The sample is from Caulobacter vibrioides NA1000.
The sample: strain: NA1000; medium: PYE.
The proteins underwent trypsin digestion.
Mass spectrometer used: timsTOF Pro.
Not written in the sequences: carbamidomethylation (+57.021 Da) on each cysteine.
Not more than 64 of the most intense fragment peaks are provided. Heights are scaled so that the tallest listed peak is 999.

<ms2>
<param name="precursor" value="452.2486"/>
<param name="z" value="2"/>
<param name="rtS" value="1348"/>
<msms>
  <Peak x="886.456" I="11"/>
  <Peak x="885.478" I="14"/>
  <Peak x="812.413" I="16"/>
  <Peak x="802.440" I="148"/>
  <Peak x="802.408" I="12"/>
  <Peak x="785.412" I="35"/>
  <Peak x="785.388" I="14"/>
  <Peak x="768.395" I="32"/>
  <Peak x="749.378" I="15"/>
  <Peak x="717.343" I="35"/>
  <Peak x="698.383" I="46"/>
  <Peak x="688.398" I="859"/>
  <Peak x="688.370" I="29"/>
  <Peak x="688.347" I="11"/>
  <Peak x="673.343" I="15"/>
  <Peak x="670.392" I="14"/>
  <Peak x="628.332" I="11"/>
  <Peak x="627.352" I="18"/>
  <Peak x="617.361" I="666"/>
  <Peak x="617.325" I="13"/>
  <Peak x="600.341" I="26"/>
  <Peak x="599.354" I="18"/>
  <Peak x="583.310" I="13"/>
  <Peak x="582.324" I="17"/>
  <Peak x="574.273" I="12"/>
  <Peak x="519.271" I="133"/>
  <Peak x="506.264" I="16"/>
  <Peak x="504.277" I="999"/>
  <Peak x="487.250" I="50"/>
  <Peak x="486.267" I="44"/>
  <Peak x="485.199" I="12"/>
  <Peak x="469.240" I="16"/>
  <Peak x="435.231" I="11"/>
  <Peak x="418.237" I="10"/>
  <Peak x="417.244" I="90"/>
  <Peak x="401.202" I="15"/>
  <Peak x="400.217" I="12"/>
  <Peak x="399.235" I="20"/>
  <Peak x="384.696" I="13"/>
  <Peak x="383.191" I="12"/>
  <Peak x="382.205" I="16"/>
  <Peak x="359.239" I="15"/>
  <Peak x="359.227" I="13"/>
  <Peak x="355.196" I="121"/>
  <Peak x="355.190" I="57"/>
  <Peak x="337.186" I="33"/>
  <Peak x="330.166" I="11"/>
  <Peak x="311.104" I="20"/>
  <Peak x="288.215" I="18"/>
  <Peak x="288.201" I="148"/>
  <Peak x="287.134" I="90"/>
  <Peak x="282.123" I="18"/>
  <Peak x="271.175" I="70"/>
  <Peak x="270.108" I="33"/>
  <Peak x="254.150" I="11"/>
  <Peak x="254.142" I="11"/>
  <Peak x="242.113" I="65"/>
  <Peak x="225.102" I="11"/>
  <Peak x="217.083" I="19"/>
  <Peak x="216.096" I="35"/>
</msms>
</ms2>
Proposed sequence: TNALSEIR (prob. 0.99)
Modifications: none; Monoisotopic mass: 902.4821 Da; Backbone bonds with an ion: 6 of 7; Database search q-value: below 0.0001; Organism: Caulobacter vibrioides; Observed mass: 902.483 Da
Annotation: 288.201 y(2), 417.244 y(3), 504.277 y(4), 617.361 y(5), 688.398 y(6), 802.440 y(7), 216.096 b(2), 287.134 b(3), 400.217 b(4), 487.250 b(5), 271.175 y(2)-NH3, 399.235 y(3)-H2O, 486.267 y(4)-H2O, 599.354 y(5)-H2O, 670.392 y(6)-H2O, 785.412 y(7)-NH3, 270.108 b(3)-NH3, 382.205 b(4)-H2O, 383.191 b(4)-NH3, 469.240 b(5)-H2O, 217.083 int(SE), 330.166 int(LSE), 401.202 int(ALSE)